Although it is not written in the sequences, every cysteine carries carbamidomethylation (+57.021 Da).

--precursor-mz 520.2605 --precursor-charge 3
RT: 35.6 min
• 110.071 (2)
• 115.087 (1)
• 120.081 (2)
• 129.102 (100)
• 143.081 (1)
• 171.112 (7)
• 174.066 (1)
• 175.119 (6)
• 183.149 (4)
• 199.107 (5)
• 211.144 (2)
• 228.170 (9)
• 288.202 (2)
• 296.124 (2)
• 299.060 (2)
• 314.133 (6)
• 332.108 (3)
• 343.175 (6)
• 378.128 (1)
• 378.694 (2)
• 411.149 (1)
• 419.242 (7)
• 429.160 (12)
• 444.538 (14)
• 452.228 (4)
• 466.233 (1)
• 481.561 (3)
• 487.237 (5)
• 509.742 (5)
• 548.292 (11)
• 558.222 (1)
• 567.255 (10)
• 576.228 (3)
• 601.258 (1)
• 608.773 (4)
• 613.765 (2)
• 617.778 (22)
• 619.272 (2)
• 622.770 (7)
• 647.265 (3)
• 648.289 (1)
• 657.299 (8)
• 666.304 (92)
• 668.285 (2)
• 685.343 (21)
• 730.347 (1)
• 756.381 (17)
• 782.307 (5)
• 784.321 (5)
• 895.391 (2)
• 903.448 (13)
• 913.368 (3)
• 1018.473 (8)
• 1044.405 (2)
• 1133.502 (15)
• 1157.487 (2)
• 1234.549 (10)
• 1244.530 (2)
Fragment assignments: y1 +R = 175.119; y2 +I = 288.202; y3 +M = 419.242; y5 +HE = 685.343; y5^2 = 343.175; y6 +A = 756.381; y6^2 = 378.694; y7 +F = 903.448; y7^2 = 452.228; y8 +D = 1018.473; y8^2 = 509.742; y9 +D = 1133.502; y9^2 = 567.255; y10 +T = 1234.549; y10^2 = 617.778; y11^2 +P = 666.304; y11^3 = 444.538; y12^2 +K = 730.347; y12^3 = 487.237; b2 +VK = 228.170; y10-H2O^2 = 608.773; y11-H2O^2 = 657.299; b2-NH3 = 211.144; internal PT-CO = 171.112; internal PT = 199.107; internal PTD-H2O = 296.124; internal PTD = 314.133; internal TDD = 332.108; internal DDF = 378.128; internal PTDD = 429.160; internal PTDDF = 576.228; internal PTDDFA = 647.265; imm(H) = 110.071; imm(F) = 120.081
Putative IDs: {"VKPTDDFAHEMIR": "secure"}
Modified residues: none | Share of listed intensity explained: 67% | Neutral mass: 1557.760 Da

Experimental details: Organism: Homo sapiens. The peptides result from digestion with trypsin. Fragmentation type: HCD.